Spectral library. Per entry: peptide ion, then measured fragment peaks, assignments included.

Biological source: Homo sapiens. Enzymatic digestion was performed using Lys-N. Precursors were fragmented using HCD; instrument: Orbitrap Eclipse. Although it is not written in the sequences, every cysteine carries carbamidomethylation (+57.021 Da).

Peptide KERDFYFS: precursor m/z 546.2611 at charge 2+
120.081: 100 Imm-F
129.102: 27
136.075: 37 Imm-Y
175.118: 6
183.077: 9
229.040: 13
235.091: 3
246.156: 4
253.117: 21 y(2)
256.627: 4 b(4)-NH3++
261.972: 6
283.144: 8
285.527: 3
316.163: 4
330.163: 4 b(5)-NH3++
338.674: 9 b(5)++
346.673: 4
364.184: 4
372.695: 4
374.213: 5
397.695: 18
398.205: 9
406.207: 63
412.203: 4
420.204: 22 b(6)++
445.250: 12
446.254: 15
457.229: 4
471.227: 18
479.742: 60
484.731: 4 b(7)-H2O++
493.737: 13 b(7)++
528.283: 3
529.268: 10 b(4)
536.773: 4
537.264: 4 prec-H2O++
537.757: 4 prec-NH3++
559.339: 4
600.276: 3
616.293: 4
631.318: 4
648.347: 10 a(5)
659.319: 7 b(5)-NH3
672.383: 4
673.384: 9
675.353: 4
676.343: 20 b(5)
772.403: 4
788.412: 6
789.412: 13
794.387: 6
795.400: 9
811.408: 38 a(6)
822.386: 9 b(6)-NH3
823.405: 14
839.403: 51 b(6)
890.465: 7
958.470: 7
963.432: 10 y(7)
986.482: 8 b(7)
Estimated probability: 0.98